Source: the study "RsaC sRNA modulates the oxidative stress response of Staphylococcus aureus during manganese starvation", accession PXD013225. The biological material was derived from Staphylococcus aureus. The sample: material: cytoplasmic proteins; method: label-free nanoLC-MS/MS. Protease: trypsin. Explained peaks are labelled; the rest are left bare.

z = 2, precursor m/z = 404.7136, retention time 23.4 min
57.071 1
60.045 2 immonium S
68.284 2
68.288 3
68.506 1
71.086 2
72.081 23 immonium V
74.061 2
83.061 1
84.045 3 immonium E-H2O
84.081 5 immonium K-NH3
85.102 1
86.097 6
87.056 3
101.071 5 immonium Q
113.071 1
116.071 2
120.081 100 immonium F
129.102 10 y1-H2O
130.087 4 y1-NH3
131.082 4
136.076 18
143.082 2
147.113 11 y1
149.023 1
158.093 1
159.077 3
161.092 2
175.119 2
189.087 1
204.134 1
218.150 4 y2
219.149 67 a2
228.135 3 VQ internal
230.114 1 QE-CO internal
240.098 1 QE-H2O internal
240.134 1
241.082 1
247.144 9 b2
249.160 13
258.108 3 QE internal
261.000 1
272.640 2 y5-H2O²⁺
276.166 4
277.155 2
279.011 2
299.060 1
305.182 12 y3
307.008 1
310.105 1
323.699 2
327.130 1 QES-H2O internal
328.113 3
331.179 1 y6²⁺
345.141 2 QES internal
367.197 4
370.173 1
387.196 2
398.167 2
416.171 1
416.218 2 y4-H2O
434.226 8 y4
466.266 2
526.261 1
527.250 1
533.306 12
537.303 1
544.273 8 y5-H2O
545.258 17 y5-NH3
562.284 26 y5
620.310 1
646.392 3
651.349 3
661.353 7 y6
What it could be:
#1 FVQESAK, probability 0.99
Formula: C36H57N9O12 | Precursor mass error: -0.0 ppm | Backbone bonds with an ion: 6 of 6 | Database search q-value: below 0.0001 | Protein match: Pyruvate carboxylase (pycA, A0A0H3JRU9) | Location: 632-638 | Observed mass: 807.413 Da | Order taken from the database: none
Further peaks fit a co-eluting peptide: ASNAVGYK [z=2] - 159.077 b2 | 367.197 y3 | 466.266 y4 | 537.303 y5 | 651.349 y6